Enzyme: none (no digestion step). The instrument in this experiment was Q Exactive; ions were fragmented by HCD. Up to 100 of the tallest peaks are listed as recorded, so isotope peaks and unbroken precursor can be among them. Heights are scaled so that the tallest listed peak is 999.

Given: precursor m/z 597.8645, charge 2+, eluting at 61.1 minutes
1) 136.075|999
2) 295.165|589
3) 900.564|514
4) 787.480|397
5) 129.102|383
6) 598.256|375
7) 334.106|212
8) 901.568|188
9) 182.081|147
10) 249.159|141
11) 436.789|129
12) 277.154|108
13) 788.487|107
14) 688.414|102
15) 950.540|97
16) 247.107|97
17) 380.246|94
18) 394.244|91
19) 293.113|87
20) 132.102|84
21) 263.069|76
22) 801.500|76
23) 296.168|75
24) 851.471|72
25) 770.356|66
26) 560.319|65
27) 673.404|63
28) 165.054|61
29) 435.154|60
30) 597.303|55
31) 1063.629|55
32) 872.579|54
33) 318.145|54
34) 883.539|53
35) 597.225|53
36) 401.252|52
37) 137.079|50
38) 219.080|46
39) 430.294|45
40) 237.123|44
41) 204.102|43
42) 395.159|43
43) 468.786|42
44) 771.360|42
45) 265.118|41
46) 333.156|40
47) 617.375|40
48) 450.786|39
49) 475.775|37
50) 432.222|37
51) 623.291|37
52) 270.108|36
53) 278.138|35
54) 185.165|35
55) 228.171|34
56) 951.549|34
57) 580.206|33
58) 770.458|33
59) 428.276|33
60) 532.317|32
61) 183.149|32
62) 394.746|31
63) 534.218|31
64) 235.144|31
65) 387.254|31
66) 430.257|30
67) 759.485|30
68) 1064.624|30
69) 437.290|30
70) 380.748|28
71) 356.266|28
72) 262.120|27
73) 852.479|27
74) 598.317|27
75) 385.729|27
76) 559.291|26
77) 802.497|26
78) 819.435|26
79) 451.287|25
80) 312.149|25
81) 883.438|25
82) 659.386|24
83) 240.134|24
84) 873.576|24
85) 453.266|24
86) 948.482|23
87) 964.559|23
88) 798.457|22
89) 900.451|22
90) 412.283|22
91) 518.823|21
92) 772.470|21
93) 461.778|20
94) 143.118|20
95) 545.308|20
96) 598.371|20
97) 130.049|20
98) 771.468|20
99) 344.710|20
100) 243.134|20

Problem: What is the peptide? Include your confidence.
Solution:
1. KVKNFAVIYL (firm, 99%)

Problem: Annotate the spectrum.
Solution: 136.075 immonium Y, 295.165 y2, 900.564 b8, 787.480 b7, 901.568 b8 isotope, 277.154 y2-H2O, 788.487 b7 isotope, 688.414 b6, 950.540 y8-NH3, 394.244 b7++, 132.102 y1, 296.168 y2 isotope, 1063.629 b9, 883.539 b8-NH3, 137.079 immonium Y isotope, 333.156 internal NFA, 617.375 b5, 450.786 b8++, 475.775 y8-NH3++, 432.222 internal NFAV, 228.171 b2, 951.549 y8-NH3 isotope, 770.458 b7-NH3, 532.317 b9++, 394.746 b7++ isotope, 759.485 a7, 1064.624 b9 isotope, 356.266 b3, 262.120 internal NF, 385.729 b7-NH3++, 451.287 b8++ isotope, 771.468 b7-NH3 isotope, 344.710 b6++

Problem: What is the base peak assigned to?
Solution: The identity of the m/z 136.075 peak is immonium Y: the immonium ion of tyrosine.

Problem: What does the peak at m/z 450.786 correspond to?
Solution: The m/z 450.786 peak is b8++, meaning the first 8 residues (KVKNFAVI), charge 2+.

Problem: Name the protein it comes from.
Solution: Thioredoxin-like protein 4A (TXNL4A, P83876), residues 51 to 60.